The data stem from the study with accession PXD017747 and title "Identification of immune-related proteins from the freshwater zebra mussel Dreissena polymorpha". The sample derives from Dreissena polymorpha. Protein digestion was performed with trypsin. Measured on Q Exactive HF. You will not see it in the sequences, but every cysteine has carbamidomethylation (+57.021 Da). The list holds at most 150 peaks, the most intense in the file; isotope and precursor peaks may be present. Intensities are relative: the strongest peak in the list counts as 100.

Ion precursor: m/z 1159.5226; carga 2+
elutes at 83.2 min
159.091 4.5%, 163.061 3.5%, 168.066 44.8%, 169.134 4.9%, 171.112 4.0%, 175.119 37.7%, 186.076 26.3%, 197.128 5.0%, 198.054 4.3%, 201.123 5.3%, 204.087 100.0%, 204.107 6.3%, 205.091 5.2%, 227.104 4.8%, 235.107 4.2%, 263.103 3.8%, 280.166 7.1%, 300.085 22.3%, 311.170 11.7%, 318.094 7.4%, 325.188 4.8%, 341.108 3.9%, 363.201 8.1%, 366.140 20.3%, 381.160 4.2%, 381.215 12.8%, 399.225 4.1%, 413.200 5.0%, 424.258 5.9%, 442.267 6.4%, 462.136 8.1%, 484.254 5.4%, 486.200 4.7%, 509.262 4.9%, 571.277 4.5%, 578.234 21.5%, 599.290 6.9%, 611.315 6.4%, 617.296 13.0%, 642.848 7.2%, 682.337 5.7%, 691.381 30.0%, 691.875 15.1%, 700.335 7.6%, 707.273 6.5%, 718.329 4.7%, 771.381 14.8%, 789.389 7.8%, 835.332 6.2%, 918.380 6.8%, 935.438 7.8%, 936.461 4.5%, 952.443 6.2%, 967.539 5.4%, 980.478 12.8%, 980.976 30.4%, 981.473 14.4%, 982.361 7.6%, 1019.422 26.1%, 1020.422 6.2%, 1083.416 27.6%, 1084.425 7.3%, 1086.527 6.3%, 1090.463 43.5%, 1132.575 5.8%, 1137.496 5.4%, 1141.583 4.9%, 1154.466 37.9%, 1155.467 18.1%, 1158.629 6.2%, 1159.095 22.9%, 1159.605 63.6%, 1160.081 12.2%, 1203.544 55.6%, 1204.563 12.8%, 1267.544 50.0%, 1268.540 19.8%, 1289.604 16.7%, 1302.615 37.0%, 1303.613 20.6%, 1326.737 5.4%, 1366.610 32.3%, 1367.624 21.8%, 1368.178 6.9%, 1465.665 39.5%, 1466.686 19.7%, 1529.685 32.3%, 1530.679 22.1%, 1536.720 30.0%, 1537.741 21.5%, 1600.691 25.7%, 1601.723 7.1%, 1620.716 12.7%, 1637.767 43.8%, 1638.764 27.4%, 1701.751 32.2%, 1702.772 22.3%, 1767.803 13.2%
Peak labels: y1+ +R (175.119), y4+ +CQD (578.234), y5+ +E (707.273), y6+ +Q (835.332), y7+ +M[Oxidation] (982.361), y8+ +T (1083.416), y9+ +A (1154.466), y10+ +L (1267.544), y11+ +V (1366.610), y12+ +Y (1529.685), y13+ +A (1600.691), y14+ +T (1701.751), b2+ +DF (263.103), b6+ (617.296), b7+ +T (718.329), b8+ +A (789.389), b9+ +Y (952.443), y8-CH4SO+ (1019.422), y9-CH4SO+ (1090.463), y10-CH4SO+ (1203.544), y11-CH4SO+ (1302.615), y12-CH4SO+ (1465.665), y14-CH4SO+ (1637.767), b5-H2O+ (486.200), b6-H2O+ (599.290), b7-H2O+ (700.335), b8-H2O+ (771.381), a2+ (235.107), int PSLT (399.225), y8-CH4SO+ isotope (1020.422), y8+ isotope (1084.425), y9+ isotope (1155.467), y10+ isotope (1268.540), y11-CH4SO+ isotope (1303.613), y11+ isotope (1367.624), y12+ isotope (1530.679), y14-CH4SO+ isotope (1638.764)
Shortlist:
1) DFGPSLTAYVLATM[Oxidation]QECQDR, probability 0.99
PTMs: oxidation on M14
Elemental formula: C98H152N26O35S2
Calculated mass: 2317.0355 Da
Error: -2.1 ppm
Explained intensity: 49%
Measured neutral mass: 2317.031 Da